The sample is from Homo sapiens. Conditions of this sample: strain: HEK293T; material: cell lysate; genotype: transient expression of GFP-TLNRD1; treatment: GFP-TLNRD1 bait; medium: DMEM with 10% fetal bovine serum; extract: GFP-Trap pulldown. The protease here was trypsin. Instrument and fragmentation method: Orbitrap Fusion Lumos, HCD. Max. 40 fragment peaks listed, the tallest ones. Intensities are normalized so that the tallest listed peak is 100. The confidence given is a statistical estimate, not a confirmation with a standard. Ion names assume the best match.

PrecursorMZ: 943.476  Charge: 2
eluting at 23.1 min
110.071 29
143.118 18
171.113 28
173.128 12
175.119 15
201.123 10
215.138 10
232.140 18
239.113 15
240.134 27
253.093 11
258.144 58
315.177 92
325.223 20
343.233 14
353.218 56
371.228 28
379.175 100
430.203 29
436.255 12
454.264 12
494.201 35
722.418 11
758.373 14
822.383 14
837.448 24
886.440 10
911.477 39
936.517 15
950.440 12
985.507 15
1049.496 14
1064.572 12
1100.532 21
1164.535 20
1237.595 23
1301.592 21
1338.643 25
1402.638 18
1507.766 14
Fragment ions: 175.119 y1, 232.140 y2, 379.175 y3, 494.201 y4, 822.383 y7, 950.440 y8, 1049.496 y9, 1164.535 y10, 1301.592 y11, 1402.638 y12, 171.113 b2, 258.144 b3, 371.228 b4, 722.418 b7, 837.448 b8, 936.517 b9, 1064.572 b10, 1507.766 b14, 315.177 y3-CH4SO, 430.203 y4-CH4SO, 758.373 y7-CH4SO, 886.440 y8-CH4SO, 985.507 y9-CH4SO, 1100.532 y10-CH4SO, 1237.595 y11-CH4SO, 1338.643 y12-CH4SO, 240.134 b3-H2O, 353.218 b4-H2O, 143.118 a2, 343.233 a4, 911.477 prec-CH4SO^2+, 173.128 internal LS-CO, 201.123 internal LS, 215.138 internal LT, 239.113 internal TH, 253.093 internal HD, 110.071 imm. H
Peptide call: GLSILTHDVQSQLN[Deamidated]M[Oxidation]GR
Assignment confidence: confident, 99%
PTMs: deamidation on N14 and oxidation on M15
Monoisotopic mass: 1884.9364 Da
Share of listed intensity explained: 95%
Bond coverage: 13 of 16
Species: Homo sapiens
Residues the ladder does not order: G1-L2, S11-L13